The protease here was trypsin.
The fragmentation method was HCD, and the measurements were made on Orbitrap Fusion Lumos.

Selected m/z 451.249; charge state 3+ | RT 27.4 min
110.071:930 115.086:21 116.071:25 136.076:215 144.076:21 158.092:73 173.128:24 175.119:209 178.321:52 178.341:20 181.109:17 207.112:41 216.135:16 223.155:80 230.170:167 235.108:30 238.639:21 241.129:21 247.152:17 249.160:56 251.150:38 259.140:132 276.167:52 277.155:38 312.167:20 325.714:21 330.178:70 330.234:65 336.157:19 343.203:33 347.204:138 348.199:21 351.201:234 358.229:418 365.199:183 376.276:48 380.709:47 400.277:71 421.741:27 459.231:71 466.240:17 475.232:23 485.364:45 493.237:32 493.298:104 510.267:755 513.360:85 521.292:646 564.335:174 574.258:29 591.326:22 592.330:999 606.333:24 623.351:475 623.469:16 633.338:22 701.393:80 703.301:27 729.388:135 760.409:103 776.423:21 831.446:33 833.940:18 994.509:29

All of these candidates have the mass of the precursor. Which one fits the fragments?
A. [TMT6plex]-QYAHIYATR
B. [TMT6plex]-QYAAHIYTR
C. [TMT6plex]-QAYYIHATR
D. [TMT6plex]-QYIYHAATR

The answer is A, [TMT6plex]-QYAHIYATR. Totals of matched b and y ions: 15 for A, 9 for B, 8 for C and 7 for D.

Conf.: 99%
Fragment matches: {"110.071": "imm(H)", "136.076": "imm(Y)", "158.092": "y1-NH3", "175.119": "y1", "207.112": "int YA-CO", "223.155": "int HI-CO", "230.170": "intact tag", "235.108": "int YA", "249.160": "int IY-CO", "251.150": "int HI", "259.140": "y2-NH3", "276.167": "y2", "277.155": "int IY", "330.178": "y3-NH3", "330.234": "a1", "336.157": "int YAT", "347.204": "y3", "358.229": "b1", "365.199": "b4++", "380.709": "y6++", "421.741": "b5++", "493.237": "y4-NH3", "493.298": "a2", "510.267": "y4", "521.292": "b2", "564.335": "a3", "592.330": "b3", "623.351": "y5", "701.393": "a4", "729.388": "b4", "760.409": "y6", "831.446": "y7", "994.509": "y8"}